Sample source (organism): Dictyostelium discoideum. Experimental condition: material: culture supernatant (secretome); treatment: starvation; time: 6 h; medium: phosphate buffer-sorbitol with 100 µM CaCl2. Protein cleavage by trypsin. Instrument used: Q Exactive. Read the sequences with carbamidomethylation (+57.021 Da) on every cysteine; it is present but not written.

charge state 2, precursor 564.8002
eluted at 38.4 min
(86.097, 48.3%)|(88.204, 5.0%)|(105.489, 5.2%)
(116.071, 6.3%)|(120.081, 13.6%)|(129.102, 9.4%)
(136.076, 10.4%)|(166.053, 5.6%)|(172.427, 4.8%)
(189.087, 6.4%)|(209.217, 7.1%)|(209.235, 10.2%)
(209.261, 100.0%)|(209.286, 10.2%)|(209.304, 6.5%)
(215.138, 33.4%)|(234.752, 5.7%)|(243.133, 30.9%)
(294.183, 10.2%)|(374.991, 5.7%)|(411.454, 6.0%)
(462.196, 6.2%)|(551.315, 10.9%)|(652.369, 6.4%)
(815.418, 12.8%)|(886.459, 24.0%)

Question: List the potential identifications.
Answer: LEAYTSGIFK - 0.99

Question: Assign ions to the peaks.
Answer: 86.097: imm. L/I, 120.081: imm. F, 129.102: y1-H2O, 136.076: imm. Y, 189.087: internal-TS, 215.138: a2, 243.133: b2, 294.183: y2, 551.315: y5, 652.369: y6, 815.418: y7, 886.459: y8